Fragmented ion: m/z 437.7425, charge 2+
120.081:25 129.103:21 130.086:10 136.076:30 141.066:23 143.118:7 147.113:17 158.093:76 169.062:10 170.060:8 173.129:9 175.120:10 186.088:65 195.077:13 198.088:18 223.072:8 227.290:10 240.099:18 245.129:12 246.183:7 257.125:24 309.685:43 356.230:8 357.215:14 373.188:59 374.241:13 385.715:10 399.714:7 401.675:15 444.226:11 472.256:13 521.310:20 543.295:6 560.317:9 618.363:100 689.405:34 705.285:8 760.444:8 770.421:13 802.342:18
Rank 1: NAAPFQVK [99%]
PTMs: none; Precursor error: -0.5 ppm; Intensity explained: 73%; Cleavages seen: 7 of 7; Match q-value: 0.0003; Neutral mass: 873.470 Da
Peak labels:
F immonium 120.081
y1-H2O 129.103
y1-NH3 130.086
y1 147.113
a2 158.093
b2-NH3 169.062
b2 186.088
b3-NH3 240.099
int(PF) 245.129
y2 246.183
b3 257.125
y5++ 309.685
y3-H2O 356.230
y3-NH3 357.215
int(PFQ) 373.188
y3 374.241
int(APFQ) 444.226
int(PFQV) 472.256
y4 521.310
y5 618.363
y6 689.405
y7 760.444

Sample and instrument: The material is from Arabidopsis thaliana. Sample details: strain: Col-0; material: seedlings, 7-day-old; extract: streptavidin pull-down of biotinylated proteins, on-bead trypsin digest. The digesting enzyme was trypsin. The measurements used Orbitrap Exploris 480 as the mass spectrometer and HCD for fragmentation.